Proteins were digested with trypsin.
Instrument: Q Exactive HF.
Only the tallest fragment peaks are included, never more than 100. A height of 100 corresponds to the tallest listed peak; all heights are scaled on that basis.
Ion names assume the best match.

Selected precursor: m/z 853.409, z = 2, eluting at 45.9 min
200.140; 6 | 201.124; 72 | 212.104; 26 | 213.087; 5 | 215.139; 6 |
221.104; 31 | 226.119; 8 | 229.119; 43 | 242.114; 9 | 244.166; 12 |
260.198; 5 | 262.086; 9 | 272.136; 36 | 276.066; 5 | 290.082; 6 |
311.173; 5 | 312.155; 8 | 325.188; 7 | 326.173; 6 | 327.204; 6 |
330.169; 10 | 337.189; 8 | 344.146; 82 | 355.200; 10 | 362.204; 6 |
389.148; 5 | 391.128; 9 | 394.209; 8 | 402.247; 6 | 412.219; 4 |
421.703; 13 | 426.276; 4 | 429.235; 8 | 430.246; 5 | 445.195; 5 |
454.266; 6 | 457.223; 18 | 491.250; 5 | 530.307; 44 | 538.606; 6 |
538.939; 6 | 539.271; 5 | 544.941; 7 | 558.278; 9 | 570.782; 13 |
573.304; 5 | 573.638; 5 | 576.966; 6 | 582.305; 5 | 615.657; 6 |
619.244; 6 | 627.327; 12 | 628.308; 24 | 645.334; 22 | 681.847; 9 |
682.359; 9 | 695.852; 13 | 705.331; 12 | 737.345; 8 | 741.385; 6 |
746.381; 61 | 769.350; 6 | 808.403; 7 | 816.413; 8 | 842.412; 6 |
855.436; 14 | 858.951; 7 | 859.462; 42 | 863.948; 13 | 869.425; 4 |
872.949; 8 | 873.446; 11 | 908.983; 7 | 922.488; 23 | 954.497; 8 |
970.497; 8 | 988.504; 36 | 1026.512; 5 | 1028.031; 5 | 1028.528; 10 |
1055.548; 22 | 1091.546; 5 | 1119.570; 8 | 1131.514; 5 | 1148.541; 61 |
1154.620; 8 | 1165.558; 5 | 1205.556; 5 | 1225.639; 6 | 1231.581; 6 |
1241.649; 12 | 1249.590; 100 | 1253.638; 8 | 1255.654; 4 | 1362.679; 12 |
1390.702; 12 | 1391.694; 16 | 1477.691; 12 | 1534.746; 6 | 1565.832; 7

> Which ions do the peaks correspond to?
  1249.590 y10
  344.146 b3
  201.124 a2
  1148.541 y9
  746.381 y6
  530.307 y4
  229.119 b2
  859.462 y7
  988.504 y8
  628.308 y5-NH3
  645.334 y5
  1362.679 y11
  1477.691 y12
  627.327 y5-H2O
  330.169 int. N(+0.98)IT
  681.847 y11++
  262.086 int. TC(+57.02)
  391.128 int. TC(+57.02)E
  558.278 b5
  970.497 y8-H2O
  312.155 int. N(+0.98)IT-H2O
  402.247 y3
  1231.581 y10-H2O
  290.082 int. C(+57.02)E
  215.139 int. IT
  1131.514 y9-NH3

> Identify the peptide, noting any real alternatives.
DIN(+0.98)ITC(+57.02)EITDQNIR
Conf.: 99%

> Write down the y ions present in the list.
y3, y4, y5, y6, y7, y8, y9, y10, y11 and y12.

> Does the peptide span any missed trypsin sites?
Zero.

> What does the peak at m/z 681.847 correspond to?
Identity of m/z 681.847: y11++ - the last 11 residues (ITCEITDQNIR), charge 2+.

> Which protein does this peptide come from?
LOW QUALITY PROTEIN: uncharacterized protein LOC113519879 (LOC113519879, A0ABM3MZ11), residues 954 to 967.